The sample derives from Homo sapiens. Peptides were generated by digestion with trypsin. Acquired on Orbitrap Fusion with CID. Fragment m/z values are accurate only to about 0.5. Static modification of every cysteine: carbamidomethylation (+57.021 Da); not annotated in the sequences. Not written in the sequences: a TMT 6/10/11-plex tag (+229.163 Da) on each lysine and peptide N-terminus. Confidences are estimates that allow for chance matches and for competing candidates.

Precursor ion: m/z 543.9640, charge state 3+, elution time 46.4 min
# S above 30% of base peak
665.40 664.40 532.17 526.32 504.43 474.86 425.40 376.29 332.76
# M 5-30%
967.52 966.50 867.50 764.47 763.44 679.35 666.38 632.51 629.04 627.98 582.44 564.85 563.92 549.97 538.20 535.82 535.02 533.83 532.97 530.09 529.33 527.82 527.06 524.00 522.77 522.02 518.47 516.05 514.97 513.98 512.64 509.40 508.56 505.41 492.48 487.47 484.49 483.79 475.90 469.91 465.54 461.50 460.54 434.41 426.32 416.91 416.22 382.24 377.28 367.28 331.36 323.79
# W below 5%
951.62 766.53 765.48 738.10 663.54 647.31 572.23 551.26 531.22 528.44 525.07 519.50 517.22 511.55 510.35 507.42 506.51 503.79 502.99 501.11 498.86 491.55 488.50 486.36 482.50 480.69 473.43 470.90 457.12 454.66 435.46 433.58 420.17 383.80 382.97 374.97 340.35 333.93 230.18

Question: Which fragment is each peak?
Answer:
- y1, 376.29
- y2, 504.43
- y3, 664.40
- y3++, 332.76
- y4, 763.44
- y4++, 382.24
- y6, 951.62
- y9++, 632.51
- b1, 367.28
- b3, 551.26
- b4, 679.35
- b6, 867.50
- b6++, 434.41
- b7, 966.50
- b7++, 483.79
- b8++, 563.92
- b9++, 627.98
- y2-H2O, 486.36
- b6-H2O++, 425.40
- b7-H2O++, 474.86
- prec-H2O+++, 538.20
- y1 isotope, 377.28
- y2 isotope, 505.41
- y3 isotope, 665.40
- y4 isotope, 764.47
- b7 isotope, 967.52

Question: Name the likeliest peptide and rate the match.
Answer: HPSQSTVCQK (99%)

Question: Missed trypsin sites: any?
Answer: Count: 0.

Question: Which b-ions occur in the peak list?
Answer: b1, b3, b4, b6, b7, b8 and b9.

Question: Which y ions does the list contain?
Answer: y1, y2, y3, y4, y6 and y9.